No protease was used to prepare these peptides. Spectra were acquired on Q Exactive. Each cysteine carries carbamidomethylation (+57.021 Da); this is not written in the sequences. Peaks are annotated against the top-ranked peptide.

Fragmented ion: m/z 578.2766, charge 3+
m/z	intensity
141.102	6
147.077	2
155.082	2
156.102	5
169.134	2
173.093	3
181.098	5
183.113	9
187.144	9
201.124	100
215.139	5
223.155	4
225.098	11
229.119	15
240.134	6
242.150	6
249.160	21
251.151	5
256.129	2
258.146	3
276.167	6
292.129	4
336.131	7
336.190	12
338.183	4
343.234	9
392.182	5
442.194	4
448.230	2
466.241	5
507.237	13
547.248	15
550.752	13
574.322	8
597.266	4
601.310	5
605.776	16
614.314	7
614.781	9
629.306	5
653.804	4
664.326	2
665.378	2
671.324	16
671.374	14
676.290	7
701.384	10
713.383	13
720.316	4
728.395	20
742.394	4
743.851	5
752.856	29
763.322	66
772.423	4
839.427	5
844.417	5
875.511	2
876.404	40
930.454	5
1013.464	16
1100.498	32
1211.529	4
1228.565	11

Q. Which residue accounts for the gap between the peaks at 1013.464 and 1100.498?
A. That is a gap of 87.034, so it matches serine (S) (residue mass 87.032).

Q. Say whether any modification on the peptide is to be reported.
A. No, nothing to report.

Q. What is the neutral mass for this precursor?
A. The m/z less the proton mass (1.00728), all multiplied by 3, is 1731.808 Da.

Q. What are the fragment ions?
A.
547.248,y4
676.290,y5
763.322,y6
876.404,y7
1013.464,y8
507.237,y8^2+
1100.498,y9
550.752,y9^2+
1228.565,y10
614.781,y10^2+
671.324,y11^2+
752.856,y12^2+
229.119,b2
392.182,b3
1211.529,y10-NH3
605.776,y10-H2O^2+
743.851,y12-H2O^2+
201.124,a2
223.155,HI-CO internal
225.098,SH internal
242.150,IQ internal
251.151,HI internal
338.183,SHI internal
466.241,IQSH internal

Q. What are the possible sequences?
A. DLYIQSHISENREE
Estimated probability: 99%
Alternatives: none found

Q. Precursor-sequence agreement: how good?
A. Calculated m/z: 578.2761; error: +0.9 ppm.